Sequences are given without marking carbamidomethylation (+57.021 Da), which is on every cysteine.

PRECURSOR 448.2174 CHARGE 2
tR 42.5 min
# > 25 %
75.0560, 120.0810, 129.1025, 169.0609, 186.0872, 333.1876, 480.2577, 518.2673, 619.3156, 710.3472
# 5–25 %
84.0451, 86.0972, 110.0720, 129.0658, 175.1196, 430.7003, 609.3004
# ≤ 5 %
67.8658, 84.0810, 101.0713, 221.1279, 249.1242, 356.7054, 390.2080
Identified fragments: 84.0451 [Imm-E-H2O] | 101.0713 [Imm-Q] | 120.0810 [Imm-F] | 169.0609 [b2-NH3+] | 175.1196 [y1+] | 186.0872 [b2+] | 333.1876 [y3+] | 480.2577 [y4+] | 609.3004 [y5+] | 710.3472 [y6+]
What it could be: {"GQTEFGTR": "99%"}
Elemental formula: C37H58N12O14; Calculated mass: 894.4195 Da; Error: +0.8 ppm; Intensity explained: 65%; Bond coverage: 5 of 7; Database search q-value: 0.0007; Precursor neutral mass: 894.420 Da

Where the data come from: The origin of the sample is Pseudomonas putida KT2440. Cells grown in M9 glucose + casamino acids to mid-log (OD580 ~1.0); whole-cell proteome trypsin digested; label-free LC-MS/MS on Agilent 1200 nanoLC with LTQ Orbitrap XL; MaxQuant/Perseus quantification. Sample conditions: strain: PaW85 (KT2440 isogenic); material: whole cells; genotype: rluA deletion; medium: M9 glucose + casamino acids; time: mid-log phase. The protease used was trypsin. Instrument for these spectra: LTQ Orbitrap XL.